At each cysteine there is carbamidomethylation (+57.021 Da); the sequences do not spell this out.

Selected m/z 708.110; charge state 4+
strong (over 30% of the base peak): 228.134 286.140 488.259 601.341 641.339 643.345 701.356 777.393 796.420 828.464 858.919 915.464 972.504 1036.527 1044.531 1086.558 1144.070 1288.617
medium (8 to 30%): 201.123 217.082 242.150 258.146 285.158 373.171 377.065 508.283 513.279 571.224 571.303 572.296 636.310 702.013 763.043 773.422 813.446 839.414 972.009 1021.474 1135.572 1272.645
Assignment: DAVSGIDTQIIYHKDESENLLNQAR
ID confidence: good, 90%
Elemental formula: C120H193N35O44 | Bond coverage: 13 of 24 | Protein: Laminin subunit alpha-4 (LAMA4, Q16363) | Taxon: Homo sapiens | Precursor neutral mass: 2828.411 Da
Identified fragments: DT internal (217.082) | NL internal (228.134) | QI internal (242.150) | a3 (258.146) | b3 (286.140) | b4 (373.171) | y4 (488.259) | y5 (601.341) | y19(3+) (763.043) | y13(2+) (777.393) | y7 (828.464) | y14(2+) (858.919) | y15(2+) (915.464) | y16(2+) (972.009) | y9 (1044.531) | y18(2+) (1086.558) | y19-NH3(2+) (1135.572) | y19(2+) (1144.070) | y22(2+) (1272.645) | y11 (1288.617)

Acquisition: This one is from Homo sapiens. Sample details: material: saphenous vein tissue; clinical group: varicose vein; extract: 4 M guanidine hydrochloride extract. Fragmentation by HCD.